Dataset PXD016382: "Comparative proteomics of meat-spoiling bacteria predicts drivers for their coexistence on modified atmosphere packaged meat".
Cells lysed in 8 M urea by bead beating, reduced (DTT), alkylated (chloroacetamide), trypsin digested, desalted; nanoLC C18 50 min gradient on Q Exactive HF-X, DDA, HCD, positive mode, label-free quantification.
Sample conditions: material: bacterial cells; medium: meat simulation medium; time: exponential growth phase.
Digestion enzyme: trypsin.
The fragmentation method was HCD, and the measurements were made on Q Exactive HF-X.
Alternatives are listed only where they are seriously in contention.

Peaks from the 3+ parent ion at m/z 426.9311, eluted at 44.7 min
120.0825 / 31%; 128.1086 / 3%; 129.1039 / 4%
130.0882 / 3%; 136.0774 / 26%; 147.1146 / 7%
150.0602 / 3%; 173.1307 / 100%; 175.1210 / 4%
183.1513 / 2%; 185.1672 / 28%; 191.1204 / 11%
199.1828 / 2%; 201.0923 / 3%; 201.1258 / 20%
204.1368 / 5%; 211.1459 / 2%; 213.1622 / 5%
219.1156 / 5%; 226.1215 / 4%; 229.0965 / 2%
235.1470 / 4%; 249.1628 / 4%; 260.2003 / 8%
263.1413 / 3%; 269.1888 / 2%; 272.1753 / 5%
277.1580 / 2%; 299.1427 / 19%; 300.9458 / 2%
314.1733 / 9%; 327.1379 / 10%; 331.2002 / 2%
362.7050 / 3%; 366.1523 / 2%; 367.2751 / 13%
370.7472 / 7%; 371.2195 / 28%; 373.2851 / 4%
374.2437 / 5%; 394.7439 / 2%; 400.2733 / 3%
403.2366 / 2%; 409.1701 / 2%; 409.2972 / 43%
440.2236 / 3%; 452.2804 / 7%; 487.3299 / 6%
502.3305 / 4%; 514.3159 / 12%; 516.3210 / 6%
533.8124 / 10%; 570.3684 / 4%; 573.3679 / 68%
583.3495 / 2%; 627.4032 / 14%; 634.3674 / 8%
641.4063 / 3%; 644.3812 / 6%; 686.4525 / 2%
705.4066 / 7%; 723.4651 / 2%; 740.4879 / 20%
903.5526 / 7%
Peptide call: LVYYLLNKPR, 0.99
Elemental formula: C62H99N15O14; Calculated mass: 1277.7496 Da; Neutral mass: 1277.771 Da; Residues the ladder does not order: none
Identified fragments:
a2: 185.1672
imm(Y): 136.0774
y6: 740.4879
y5: 627.4032
y4: 514.3159
y8^2+: 533.8124
b5-H2O: 634.3674
y7: 903.5526
y7^2+: 452.2804
y6^2+: 370.7472
y2: 272.1753
b2: 213.1622
y1: 175.1210
int. YYL: 440.2236
y3: 400.2733
y9^2+: 583.3495
y6-NH3: 723.4651
Probably mixed in: FAM[Oxidation]IGLGK, charge 2, m/z 426.74; its peaks: y1 147.1146, y2 204.1368, b2 219.1156, b3 366.1523, y4 374.2437, y5 487.3299, y7 705.4066